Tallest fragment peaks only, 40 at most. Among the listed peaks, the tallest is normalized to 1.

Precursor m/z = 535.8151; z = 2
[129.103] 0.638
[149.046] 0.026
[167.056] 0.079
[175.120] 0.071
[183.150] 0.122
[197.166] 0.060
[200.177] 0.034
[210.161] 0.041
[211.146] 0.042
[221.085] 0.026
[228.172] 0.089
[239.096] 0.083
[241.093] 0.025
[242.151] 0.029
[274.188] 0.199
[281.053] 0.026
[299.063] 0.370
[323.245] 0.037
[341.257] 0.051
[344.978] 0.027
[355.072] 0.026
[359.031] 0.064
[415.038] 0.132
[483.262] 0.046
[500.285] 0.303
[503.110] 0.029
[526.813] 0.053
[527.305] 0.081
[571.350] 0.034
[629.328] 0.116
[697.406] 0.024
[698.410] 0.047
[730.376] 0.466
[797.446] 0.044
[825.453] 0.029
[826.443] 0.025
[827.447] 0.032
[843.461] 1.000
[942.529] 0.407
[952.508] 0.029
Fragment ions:
mz,ion
175.120,y1
274.188,y2
500.285,y4
629.328,y5
730.376,y6
843.461,y7
942.529,y8
228.172,b2
341.257,b3
571.350,b5
797.446,b7
483.262,y4-NH3
825.453,y7-H2O
210.161,b2-H2O
211.146,b2-NH3
323.245,b3-H2O
200.177,a2
526.813,precursor-H2O++
527.305,precursor-NH3++
Call: KVLTEPEVR (0.99)
Precursor error: +2.3 ppm
Matched intensity: 62%
Backbone bonds with an ion: 7 of 8
From protein: Serine/threonine-protein kinase PLK2 (PLK2, Q9NYY3)
Residues: 175-183

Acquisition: Organism of origin: Homo sapiens. The protease used was trypsin. MS/MS fragmentation: HCD.